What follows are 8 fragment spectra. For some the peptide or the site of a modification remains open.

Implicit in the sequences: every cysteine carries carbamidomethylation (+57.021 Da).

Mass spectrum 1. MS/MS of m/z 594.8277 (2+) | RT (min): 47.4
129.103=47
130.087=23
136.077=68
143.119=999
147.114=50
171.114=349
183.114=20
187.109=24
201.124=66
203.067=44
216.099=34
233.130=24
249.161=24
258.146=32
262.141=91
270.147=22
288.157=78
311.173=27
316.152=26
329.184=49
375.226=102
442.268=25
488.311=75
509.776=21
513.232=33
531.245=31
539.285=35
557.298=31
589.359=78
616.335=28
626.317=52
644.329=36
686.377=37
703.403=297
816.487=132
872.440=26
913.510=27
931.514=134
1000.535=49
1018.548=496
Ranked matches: unidentified

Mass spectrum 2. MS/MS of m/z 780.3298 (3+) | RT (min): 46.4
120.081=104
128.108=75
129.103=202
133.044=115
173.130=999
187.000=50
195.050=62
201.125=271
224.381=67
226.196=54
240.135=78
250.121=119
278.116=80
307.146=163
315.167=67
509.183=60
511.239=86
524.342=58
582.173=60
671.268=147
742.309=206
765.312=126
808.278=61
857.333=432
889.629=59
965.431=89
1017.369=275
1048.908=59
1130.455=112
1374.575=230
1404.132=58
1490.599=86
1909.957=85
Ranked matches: no reliable match

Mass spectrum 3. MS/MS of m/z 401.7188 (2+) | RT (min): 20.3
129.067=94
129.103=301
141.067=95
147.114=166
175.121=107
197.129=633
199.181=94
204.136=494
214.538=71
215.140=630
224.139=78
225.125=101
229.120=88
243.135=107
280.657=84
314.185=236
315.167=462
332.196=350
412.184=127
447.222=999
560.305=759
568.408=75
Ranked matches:
1) ELIDQGK [0.90]
Theoretical neutral mass: 801.4232 Da
Protein's organism: Trichoplusia ni
Order taken from the database: E1-L2
Assignments: y1-H2O = 129.103, y1 = 147.114, y2 = 204.136, a2 = 215.140, b2-H2O = 225.125, int(ID) = 229.120, b2 = 243.135, y5^2 = 280.657, y3-H2O = 314.185, y3-NH3 = 315.167, y3 = 332.196, y4 = 447.222, y5 = 560.305

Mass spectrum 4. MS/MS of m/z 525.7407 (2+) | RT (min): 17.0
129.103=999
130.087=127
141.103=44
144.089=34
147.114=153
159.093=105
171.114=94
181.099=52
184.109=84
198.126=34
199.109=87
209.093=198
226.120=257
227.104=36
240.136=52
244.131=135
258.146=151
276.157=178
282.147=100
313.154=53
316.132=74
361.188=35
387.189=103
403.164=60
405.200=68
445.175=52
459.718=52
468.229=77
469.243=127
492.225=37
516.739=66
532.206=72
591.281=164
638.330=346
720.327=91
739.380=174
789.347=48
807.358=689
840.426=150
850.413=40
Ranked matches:
1) DKSEWEEK [0.99]
Theoretical neutral mass: 1049.4666 Da
Protein's organism: Trichoplusia ni
Order taken from the database: none
Assignments: y1-H2O = 129.103, y1-NH3 = 130.087, y1 = 147.114, imm(W) = 159.093, b2-H2O = 226.120, b2-NH3 = 227.104, b2 = 244.131, y2-H2O = 258.146, y2 = 276.157, b3-H2O = 313.154, int(EW) = 316.132, y3-H2O = 387.189, int(SEW) = 403.164, y3 = 405.200, int(EWE) = 445.175, y7-NH3^2 = 459.718, y7^2 = 468.229, precursor-H2O^2 = 516.739, int(SEWE) = 532.206, y4 = 591.281, y5 = 720.327, y6-H2O = 789.347, y6 = 807.358

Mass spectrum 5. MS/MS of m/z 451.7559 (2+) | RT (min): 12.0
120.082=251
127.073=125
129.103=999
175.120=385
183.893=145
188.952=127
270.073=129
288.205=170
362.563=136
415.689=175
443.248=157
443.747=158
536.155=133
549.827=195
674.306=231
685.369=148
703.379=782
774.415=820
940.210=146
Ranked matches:
1) KASAQEIR [0.90]
Theoretical neutral mass: 901.4981 Da
Protein's organism: Trichoplusia ni
Order taken from the database: S3-E6
Assignments: y1 = 175.120, y2 = 288.205, precursor-NH3^2 = 443.248, precursor-NH3^2 M+1 = 443.747, y6-H2O = 685.369, y6 = 703.379, y7 = 774.415

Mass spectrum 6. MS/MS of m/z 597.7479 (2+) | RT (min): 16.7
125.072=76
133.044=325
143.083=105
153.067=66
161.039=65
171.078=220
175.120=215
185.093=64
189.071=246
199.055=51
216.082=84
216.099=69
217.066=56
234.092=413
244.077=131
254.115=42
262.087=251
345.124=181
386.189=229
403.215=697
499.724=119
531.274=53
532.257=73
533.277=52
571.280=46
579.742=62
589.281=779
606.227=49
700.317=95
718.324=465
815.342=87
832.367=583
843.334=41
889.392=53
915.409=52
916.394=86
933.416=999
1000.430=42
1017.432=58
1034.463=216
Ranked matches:
1) CTPEGTVDCR [0.50]
2) another sequence or form [0.50]
Assignments: a1 = 133.044, y1 = 175.120, a2 = 234.092, b2-H2O = 244.077, b2 = 262.087, y8-H2O = 915.409, y8-NH3 = 916.394, y8 = 933.416, y9-NH3 = 1017.432, y9 = 1034.463

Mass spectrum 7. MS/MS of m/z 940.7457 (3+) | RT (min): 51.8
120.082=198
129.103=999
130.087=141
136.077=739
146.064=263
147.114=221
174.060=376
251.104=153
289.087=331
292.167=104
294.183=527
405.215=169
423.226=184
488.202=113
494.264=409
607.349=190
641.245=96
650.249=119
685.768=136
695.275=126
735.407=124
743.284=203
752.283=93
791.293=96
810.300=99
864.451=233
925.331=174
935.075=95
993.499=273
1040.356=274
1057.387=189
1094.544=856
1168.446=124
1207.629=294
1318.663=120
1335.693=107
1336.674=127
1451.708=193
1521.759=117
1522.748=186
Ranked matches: unknown

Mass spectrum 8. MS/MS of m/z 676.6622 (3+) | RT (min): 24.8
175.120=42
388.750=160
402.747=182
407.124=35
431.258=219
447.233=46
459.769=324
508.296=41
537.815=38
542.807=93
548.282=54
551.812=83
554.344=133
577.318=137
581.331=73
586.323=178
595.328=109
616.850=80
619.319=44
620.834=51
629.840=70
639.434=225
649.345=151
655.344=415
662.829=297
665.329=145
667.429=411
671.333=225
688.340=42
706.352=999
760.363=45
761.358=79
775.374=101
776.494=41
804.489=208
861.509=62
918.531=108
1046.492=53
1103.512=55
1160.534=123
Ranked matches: no reliable match

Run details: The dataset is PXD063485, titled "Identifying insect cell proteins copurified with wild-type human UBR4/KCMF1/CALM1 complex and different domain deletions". The sample was obtained from Trichoplusia ni. Recorded for this sample: strain: High Five cells; material: purified recombinant human UBR4/KCMF1/CALM1 complex with copurified insect proteins; extract: HisTrap affinity and size-exclusion purification. The digesting enzyme was trypsin. Fragmentation by HCD; spectra measured on Orbitrap Exploris 480.